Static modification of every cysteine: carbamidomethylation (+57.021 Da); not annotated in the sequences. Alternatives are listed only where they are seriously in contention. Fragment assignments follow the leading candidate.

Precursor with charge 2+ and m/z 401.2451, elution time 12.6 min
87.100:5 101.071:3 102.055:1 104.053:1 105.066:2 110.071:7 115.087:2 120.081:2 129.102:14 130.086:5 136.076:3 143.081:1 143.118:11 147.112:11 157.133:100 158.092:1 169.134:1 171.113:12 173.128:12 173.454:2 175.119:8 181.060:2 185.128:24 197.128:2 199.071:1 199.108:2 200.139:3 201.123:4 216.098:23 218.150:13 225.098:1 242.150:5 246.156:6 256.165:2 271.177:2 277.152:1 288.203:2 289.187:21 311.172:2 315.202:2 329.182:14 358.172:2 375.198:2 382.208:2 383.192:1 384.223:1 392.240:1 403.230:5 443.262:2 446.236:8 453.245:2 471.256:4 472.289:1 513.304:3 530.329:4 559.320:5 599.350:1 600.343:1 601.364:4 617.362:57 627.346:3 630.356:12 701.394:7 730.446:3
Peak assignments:
147.112  y1
218.150  y2
289.187  y3
530.329  y5
617.362  y6
730.446  y7
185.128  b2
513.304  b5
129.102  y1-18
130.086  y1-17
200.139  y2-18
201.123  y2-17
271.177  y3-18
599.350  y6-18
382.208  b4-18
383.192  b4-17
157.133  a2
392.240  precursor-18(2+)
115.087  internal-AA-28
143.081  internal-AA
216.098  internal-SQ
242.150  internal-QI
256.165  internal-IAA
311.172  internal-LSQ-18
329.182  internal-LSQ
384.223  internal-QIAA
101.071  Q immonium
Match: ALSQIAAK
Confidence in the match: secure, 99%
Monoisotopic mass: 800.4756 Da | Backbone bonds with an ion: 6 of 7 | Measured neutral mass: 800.476 Da | Order taken from the database: Q4-I5

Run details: Digest: trypsin. MS/MS on Orbitrap Fusion, fragmentation by HCD.